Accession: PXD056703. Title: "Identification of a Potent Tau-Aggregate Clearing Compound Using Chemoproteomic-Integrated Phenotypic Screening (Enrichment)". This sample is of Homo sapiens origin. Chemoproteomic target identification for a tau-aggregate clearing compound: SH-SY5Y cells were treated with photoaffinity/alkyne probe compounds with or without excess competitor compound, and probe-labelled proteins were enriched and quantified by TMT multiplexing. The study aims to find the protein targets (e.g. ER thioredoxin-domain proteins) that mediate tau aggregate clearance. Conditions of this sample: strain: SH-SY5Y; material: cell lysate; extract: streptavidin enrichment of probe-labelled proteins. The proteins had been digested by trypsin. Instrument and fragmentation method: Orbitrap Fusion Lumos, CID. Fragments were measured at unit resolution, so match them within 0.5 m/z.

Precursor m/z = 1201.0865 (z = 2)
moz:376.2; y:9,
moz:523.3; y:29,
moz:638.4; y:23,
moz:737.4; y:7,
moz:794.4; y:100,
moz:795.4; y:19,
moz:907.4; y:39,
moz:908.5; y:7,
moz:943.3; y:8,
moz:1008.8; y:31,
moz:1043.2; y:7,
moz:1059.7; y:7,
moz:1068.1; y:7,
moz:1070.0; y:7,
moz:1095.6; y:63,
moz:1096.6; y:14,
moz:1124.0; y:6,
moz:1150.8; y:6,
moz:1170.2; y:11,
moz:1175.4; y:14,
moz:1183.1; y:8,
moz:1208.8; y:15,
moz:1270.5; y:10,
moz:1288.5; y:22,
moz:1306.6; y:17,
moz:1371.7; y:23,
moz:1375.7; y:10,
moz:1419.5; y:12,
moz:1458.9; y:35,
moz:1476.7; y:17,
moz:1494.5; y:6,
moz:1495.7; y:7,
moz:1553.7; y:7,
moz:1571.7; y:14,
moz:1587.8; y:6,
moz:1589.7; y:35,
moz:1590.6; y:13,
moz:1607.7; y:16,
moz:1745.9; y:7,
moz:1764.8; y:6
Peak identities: y5 = 794.4; y8 = 1095.6; y6 = 907.4; b14-18 = 1589.7; y11 = 1458.9; y7 = 1008.8; y2 = 523.3; y10 = 1371.7; y3 = 638.4; b11-18 = 1288.5; y5 13C = 795.4; b11 = 1306.6; b13-18 = 1476.7; b14 = 1607.7; y9 = 1208.8; b10-18 = 1175.4; y8 13C = 1096.6; b14-18 13C = 1590.6; b12-18 = 1375.7; y1 = 376.2; b8 = 943.3; y4 = 737.4; b16-18 = 1745.9; y6 13C = 908.5; b13 = 1494.5; y12 = 1587.8
Proposed peptide: FADDTYTESYISTIGVDFK[TMT6plex] (confidence 99%)
PTMs: a TMT 6/10/11-plex tag on K19; Monoisotopic mass: 2400.1576 Da; Intensity explained: 84%; Cleavages seen: 12 of 18; Residues whose order the peaks leave open: F1-T7